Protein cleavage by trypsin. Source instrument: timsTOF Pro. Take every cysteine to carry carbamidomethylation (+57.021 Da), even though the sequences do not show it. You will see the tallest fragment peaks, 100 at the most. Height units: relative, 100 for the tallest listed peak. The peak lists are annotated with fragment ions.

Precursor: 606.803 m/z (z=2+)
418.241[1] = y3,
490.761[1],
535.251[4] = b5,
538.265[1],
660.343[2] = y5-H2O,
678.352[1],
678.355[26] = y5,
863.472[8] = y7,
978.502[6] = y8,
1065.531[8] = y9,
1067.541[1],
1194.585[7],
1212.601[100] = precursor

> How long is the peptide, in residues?
A total of 10 residues.

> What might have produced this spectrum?
FSDGKPYKDR, confident, 99%

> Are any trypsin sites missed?
No cut occurred after K8, so the count is 1.

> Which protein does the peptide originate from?
Acetyl-coenzyme A carboxylase carboxyl transferase subunit beta (accD, B8H660), residues 106 to 115.

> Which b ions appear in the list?
b5.